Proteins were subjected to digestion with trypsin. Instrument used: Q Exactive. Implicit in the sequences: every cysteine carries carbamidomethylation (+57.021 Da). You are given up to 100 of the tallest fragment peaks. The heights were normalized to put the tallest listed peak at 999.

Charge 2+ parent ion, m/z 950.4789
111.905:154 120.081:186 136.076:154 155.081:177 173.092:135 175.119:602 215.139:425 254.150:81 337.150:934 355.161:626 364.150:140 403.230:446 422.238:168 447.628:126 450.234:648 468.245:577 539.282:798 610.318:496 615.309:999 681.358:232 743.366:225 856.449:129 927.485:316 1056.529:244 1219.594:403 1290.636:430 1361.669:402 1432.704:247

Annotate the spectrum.
175.12: y1
403.23: y3
615.31: y5
743.37: y6
856.45: y7
927.49: y8
1056.53: y9
1219.59: y10
1290.64: y11
1361.67: y12
1432.70: y13
355.16: b4
468.25: b5
539.28: b6
610.32: b7
681.36: b8
337.15: b4-H2O
450.23: b5-H2O
155.08: a2
173.09: int. AT
215.14: int. TL
364.15: int. AYE
136.08: imm(Y)

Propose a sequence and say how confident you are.
[Gln->pyro-Glu]-QAATLAAAYEALQPDLDR (prob. 99%)

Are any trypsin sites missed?
None.

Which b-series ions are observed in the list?
b4, b5, b6, b7 and b8.

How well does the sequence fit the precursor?
Against the calculated m/z of 950.4760, the error is +3.1 ppm.